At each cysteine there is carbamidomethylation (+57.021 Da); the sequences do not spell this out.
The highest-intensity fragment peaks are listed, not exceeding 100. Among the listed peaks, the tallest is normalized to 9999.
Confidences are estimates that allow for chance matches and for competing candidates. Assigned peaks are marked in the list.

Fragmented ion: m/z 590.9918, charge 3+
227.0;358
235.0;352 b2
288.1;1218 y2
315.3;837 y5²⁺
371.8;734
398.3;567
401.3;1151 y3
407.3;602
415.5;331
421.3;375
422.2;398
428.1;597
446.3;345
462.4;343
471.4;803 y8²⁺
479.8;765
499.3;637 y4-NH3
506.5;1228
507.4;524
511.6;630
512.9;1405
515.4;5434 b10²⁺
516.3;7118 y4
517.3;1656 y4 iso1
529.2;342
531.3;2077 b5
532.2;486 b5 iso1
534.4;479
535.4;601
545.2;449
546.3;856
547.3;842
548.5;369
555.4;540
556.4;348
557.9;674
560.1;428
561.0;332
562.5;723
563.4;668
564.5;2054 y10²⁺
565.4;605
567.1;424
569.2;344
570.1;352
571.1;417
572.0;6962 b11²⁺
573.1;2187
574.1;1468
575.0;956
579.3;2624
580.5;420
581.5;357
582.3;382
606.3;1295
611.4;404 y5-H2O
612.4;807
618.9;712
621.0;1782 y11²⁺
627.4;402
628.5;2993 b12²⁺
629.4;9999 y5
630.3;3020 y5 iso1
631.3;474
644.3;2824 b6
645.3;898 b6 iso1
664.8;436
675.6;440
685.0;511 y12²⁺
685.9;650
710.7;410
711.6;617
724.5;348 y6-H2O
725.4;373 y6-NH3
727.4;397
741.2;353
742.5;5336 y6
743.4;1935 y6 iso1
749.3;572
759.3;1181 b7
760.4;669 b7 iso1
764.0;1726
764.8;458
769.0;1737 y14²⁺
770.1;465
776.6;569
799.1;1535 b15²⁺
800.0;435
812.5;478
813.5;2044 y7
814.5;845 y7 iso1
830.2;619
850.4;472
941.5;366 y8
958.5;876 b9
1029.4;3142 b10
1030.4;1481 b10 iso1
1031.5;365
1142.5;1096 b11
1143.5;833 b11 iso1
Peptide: FSPAQLDAQALIDLLR
How sure: 0.99
Modifications: none
Backbone bonds with an ion: 13 of 15
Observed mass: 1769.954 Da

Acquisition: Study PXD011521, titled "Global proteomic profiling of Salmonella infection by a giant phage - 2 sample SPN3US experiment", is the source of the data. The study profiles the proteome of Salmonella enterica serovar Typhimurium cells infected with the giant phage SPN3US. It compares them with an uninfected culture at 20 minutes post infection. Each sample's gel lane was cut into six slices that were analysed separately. The protein sample was treated with trypsin for digestion. Spectra were acquired on LTQ Orbitrap Velos. Low-resolution MS/MS; allow 0.5 m/z on fragment masses.